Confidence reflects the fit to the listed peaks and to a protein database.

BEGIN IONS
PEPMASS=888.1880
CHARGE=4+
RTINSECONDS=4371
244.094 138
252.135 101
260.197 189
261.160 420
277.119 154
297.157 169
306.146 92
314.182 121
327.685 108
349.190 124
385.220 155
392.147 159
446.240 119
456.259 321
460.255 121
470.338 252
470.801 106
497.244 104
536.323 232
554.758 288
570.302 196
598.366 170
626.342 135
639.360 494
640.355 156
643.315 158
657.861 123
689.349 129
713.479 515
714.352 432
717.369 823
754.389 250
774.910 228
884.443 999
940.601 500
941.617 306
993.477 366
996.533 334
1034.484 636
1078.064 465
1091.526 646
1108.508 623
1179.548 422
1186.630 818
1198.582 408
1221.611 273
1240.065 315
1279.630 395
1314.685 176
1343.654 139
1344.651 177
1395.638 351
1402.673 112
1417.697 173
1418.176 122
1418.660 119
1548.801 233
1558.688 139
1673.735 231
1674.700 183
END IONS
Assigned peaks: 244.094 int QD; 260.197 y2; 277.119 int FE; 297.157 b3-NH3; 314.182 b3; 385.220 b4; 392.147 int FED; 456.259 b5; 470.338 y4; 470.801 y8++; 497.244 b10++; 536.323 y9++; 554.758 b11++; 570.302 b7; 626.342 y16+++; 657.861 y11++; 713.479 y6; 717.369 b8; 774.910 y13++; 940.601 y8; 993.477 b10; 996.533 y17++; 1078.064 y18++; 1108.508 b11; 1179.548 b12; 1221.611 y21++; 1240.065 b23++; 1343.654 y23++; 1395.638 b14; 1548.801 y13; 1558.688 b15; 1673.735 b16
Suggested sequence: KGQAAGGFFEDASEYDKSLSFQDMNLSRPLLK
ID confidence: very high, 99%
Elemental formula: C157H241N41O51S; Precursor error: -0.5 ppm; Matched intensity: 52%; Cleavages seen: 19 of 31; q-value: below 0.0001; Protein match: Probable ATP-dependent RNA helicase DDX27 (Ddx27, Q921N6); Protein positions: 166-197; Taxon: Mus musculus; Stretches of unproven order: K1-Q3, S13-E14, K17-L19, S20-F21, Q22-D23, N25-L26, S27-R28, P29-L30, L31-K32

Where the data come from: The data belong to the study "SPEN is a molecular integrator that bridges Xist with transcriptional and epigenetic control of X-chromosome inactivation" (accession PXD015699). Sample origin: Mus musculus. Recorded for this sample: material: nuclear extract; extract: GFP-trap immunoprecipitate. Protease for the digest: trypsin. The instrument was Q Exactive HF-X, and the fragmentation method was HCD.